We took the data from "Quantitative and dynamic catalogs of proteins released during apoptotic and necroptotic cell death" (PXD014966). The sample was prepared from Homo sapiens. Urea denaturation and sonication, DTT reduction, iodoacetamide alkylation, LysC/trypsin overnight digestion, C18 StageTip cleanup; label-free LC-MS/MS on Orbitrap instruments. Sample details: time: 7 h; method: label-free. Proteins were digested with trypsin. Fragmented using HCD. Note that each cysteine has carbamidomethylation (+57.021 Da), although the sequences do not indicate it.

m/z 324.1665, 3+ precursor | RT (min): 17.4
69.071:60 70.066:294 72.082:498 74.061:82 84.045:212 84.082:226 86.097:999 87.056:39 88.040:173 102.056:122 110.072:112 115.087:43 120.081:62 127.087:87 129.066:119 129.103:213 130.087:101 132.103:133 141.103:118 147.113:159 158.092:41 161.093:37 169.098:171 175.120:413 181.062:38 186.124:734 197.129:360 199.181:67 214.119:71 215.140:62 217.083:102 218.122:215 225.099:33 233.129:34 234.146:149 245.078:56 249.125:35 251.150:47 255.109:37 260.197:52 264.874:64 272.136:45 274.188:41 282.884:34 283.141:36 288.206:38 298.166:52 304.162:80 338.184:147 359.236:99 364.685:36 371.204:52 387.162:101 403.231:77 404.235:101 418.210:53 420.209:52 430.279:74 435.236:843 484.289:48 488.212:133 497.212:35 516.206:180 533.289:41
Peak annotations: 74.061 is y1^2; 84.045 is immonium E-H2O; 84.082 is immonium K-NH3; 86.097 is immonium L/I; 88.040 is immonium D; 102.056 is a1; 110.072 is immonium H; 129.103 is y1-H2O; 130.087 is y1-NH3; 147.113 is y1; 215.140 is a2; 234.146 is y2; 298.166 is y5-H2O^2; 338.184 is int(IHS); 364.685 is y6^2; 371.204 is y3; 484.289 is y4
Plausible peptides: {"EIDEIHSK": "95%"}
Modifications: none | Molecular formula: C41H67N11O16 | Error: +1.0 ppm | Intensity explained: 32% | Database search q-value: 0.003 | Protein: E3 ubiquitin-protein ligase RAD18 (RAD18, Q9NS91) | Residues: 334-341 | Observed mass: 969.478 Da